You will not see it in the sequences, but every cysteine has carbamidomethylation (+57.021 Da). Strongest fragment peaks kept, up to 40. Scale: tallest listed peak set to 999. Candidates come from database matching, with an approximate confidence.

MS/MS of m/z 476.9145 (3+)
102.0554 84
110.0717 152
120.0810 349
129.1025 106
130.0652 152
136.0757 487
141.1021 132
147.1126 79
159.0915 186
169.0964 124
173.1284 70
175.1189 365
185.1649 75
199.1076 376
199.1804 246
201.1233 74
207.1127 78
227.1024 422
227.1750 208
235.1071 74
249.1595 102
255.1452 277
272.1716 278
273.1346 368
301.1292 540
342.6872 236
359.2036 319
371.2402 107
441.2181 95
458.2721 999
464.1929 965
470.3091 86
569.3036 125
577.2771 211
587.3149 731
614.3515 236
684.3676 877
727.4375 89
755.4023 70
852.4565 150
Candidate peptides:
1. NWYLPAPEVSPR (0.99)
PTMs: none; Chemical formula: C67H97N17O18; Calculated mass: 1427.7197 Da; Precursor mass error: +1.3 ppm; Share of listed intensity explained: 78%; From protein: Endoplasmic reticulum metallopeptidase 1 (ERMP1, Q7Z2K6); Location: 759-770; Organism: Homo sapiens; Observed mass: 1427.722 Da
Fragment matches:
102.0554 immonium E
136.0757 immonium Y
141.1021 internal PA-CO
159.0915 immonium W
169.0964 internal PA
175.1189 y1
199.1076 internal PE-CO
227.1024 internal PE
255.1452 y2-NH3
272.1716 y2
273.1346 a2
301.1292 b2
342.6872 y6(2+)
359.2036 y3
458.2721 y4
464.1929 b3
569.3036 y5-H2O
577.2771 b4
587.3149 y5
684.3676 y6
755.4023 y7
852.4565 y8

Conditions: Sample: Homo sapiens. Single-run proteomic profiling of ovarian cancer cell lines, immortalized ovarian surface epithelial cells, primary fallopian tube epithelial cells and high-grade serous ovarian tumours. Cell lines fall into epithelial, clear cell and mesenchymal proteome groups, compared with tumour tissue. Recorded for this sample: material: cell line; strain: OVCAR5. The proteins had been digested by trypsin. MS/MS fragmentation: HCD.